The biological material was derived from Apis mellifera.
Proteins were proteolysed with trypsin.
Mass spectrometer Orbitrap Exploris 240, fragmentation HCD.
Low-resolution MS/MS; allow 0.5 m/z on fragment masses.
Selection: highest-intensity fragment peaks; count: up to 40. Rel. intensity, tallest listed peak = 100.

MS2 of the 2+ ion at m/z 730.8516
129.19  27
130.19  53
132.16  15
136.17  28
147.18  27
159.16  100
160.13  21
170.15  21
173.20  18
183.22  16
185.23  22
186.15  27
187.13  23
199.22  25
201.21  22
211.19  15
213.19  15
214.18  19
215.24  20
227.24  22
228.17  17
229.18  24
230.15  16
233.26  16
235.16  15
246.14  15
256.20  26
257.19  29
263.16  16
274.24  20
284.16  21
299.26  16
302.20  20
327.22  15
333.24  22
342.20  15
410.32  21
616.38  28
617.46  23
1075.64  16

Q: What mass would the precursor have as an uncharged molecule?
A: 1459.689 Da; that is (m/z − 1.00728) times 2.

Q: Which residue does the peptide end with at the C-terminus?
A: Lysine (K).

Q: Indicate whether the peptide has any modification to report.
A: No, none to report.

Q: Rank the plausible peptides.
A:
#1 WSITENNPWWK 99%

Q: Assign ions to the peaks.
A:
- 147.18: y(1)
- 333.24: y(2)
- 616.38: y(4)
- 274.24: b(2)
- 129.19: y(1)-H2O
- 130.19: y(1)-NH3
- 256.20: b(2)-H2O
- 246.14: a(2)